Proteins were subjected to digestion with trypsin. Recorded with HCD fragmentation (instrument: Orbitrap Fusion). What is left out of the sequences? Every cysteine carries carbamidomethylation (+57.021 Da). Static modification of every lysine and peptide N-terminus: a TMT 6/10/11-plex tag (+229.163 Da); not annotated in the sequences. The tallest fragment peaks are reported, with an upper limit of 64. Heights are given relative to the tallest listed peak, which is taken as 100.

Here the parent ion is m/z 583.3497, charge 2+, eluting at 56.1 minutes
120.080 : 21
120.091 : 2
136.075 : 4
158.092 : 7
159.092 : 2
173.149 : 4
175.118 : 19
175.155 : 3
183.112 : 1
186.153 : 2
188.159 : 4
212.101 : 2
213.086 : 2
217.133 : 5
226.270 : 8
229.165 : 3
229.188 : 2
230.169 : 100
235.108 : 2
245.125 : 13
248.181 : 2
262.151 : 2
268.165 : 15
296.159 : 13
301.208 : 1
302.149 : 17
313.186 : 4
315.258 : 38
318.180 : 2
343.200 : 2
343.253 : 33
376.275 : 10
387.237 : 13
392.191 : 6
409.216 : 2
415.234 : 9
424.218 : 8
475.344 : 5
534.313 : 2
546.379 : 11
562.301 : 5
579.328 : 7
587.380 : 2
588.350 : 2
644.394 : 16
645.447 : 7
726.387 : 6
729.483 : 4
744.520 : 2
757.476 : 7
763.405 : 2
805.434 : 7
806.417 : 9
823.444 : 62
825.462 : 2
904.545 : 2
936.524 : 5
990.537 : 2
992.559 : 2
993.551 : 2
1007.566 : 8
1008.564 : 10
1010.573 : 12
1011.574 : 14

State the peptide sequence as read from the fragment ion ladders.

Converting the precursor at m/z 583.3497 (2+) to neutral mass gives 1164.685 Da.

y ions read from the C-terminal end; the starting point is water plus a proton (19.018):
y1 175.118: +156.100 = R
y2 262.151: +87.033 = S
y3 409.216: +147.065 = F
y5 579.328: +170.112 = a gap that may be A + V, or G + L/I (this step gives no order)
y6 726.387: +147.059 = F
y7 823.444: +97.057 = P
From the last y ion to the whole peptide (MH+): 342.25 = L/I with the terminal +229.16

b ladder, read from the N-terminal end, beginning with a proton (1.007):
b1 343.253: +342.246 = L/I with the terminal +229.16
b3 587.380: +244.127 = a gap that may be F + P, or L/I + M (this step gives no order)
b4 644.394: +57.014 = G
b5 757.476: +113.082 = L/I
b6 904.545: +147.069 = F
From the final b ion to the full peptide (MH+, water subtracted): 243.14 = a gap that may be R + S (this step gives no order)

The peptide matched here is IPFGIFSR; its mass is calculated as 1164.686 Da. Telling L from I takes more than these masses.

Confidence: 0.99
Assigned peaks: 120.080 imm F | 158.092 y1-NH3 | 175.118 y1 | 230.169 cleaved tag | 235.108 int. FS | 245.125 y2-NH3 | 262.151 y2 | 302.149 int. PFG | 315.258 a1 | 318.180 int. FGI | 343.253 b1 | 392.191 y3-NH3 | 409.216 y3 | 415.234 int. PFGI | 562.301 y5-NH3 | 579.328 y5 | 587.380 b3 | 644.394 b4 | 726.387 y6 | 729.483 a5 | 757.476 b5 | 805.434 y7-H2O | 806.417 y7-NH3 | 823.444 y7 | 904.545 b6